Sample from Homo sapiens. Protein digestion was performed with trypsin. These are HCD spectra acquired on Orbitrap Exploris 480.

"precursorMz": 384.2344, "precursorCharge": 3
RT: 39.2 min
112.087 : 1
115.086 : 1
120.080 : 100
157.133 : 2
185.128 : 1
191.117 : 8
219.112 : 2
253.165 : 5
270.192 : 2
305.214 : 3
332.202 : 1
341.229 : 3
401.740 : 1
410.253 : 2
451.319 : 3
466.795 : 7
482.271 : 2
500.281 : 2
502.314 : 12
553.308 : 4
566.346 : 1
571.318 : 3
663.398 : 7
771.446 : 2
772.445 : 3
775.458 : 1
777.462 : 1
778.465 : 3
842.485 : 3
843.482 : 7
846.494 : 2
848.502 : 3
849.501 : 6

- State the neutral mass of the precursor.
  Multiplying (m/z − 1.00728) by 3 gives a neutral mass of 1149.681 Da.

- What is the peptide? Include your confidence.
    FAIRPDK[TMTpro], probability 0.99

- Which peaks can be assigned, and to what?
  {"imm R-NH3": 112.09, "imm F": 120.08, "int AI-CO": 157.13, "int AI": 185.13, "a2": 191.12, "b2": 219.11, "int IR": 270.19, "cleaved tag": 305.21, "int AIR": 341.23, "y4-NH3^2": 401.74, "y4^2": 410.25, "y1": 451.32, "y5^2": 466.80, "int IRPD": 482.27, "y6^2": 502.31, "y2": 566.35, "y3": 663.40}

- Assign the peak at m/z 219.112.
  m/z: 219.112 | Ion: b2 | Description: the first 2 residues (FA), charge 1+